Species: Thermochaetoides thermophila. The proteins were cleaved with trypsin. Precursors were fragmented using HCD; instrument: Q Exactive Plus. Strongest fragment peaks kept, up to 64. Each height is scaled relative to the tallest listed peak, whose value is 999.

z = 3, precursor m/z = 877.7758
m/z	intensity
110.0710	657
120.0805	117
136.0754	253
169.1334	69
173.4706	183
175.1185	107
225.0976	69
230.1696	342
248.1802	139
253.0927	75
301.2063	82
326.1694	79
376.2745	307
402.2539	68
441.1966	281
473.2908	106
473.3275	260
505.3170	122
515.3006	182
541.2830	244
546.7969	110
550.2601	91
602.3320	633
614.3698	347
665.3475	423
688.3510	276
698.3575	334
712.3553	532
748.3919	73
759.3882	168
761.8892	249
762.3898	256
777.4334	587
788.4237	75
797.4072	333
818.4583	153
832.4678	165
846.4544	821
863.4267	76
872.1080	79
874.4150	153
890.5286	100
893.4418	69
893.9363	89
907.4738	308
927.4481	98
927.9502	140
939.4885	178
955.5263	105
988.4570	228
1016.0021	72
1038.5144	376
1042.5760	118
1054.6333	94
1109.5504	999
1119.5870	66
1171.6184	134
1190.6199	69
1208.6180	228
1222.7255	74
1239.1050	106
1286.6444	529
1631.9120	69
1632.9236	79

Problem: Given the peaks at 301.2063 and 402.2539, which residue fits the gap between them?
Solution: A residue mass of 101.0477, that of threonine (T), matches the observed gap of 101.0476.

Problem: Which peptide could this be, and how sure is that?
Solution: [TMT6plex]-ATAEPFPVEDHVAMEIC[Carbamidomethyl]EK[TMT6plex]
Certainty: very high

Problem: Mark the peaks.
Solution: y(7) = 1109.5504; b(6) = 846.4544; immonium H = 110.0710; b(4) = 602.3320; b(11)^2+ = 712.3553; b(10) = 1286.6444; y(3) = 665.3475; y(6) = 1038.5144; whole tag = 230.1696; b(13)^2+ = 797.4072; y(5) = 907.4738; y(1) = 376.2745; internal PVED = 441.1966; b(12)^2+ isotope = 762.3898; b(12)^2+ = 761.8892; y(8) = 1208.6180; a(6) = 818.4583; b(15)^2+ isotope = 927.9502; b(9) = 1171.6184; y(2) = 505.3170; b(8) = 1042.5760; immonium F = 120.0805; b(3) = 473.2908; b(15)^2+ = 927.4481; y(13)^2+ isotope = 893.9363; b(1) = 301.2063; parent-NH3^3+ = 872.1080; internal PVE = 326.1694; internal DH = 253.0927; internal DH-CO = 225.0976; y(13)^2+ = 893.4418; b(2) = 402.2539

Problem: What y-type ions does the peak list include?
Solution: y1, y2, y3, y5, y6, y7, y8 and y13.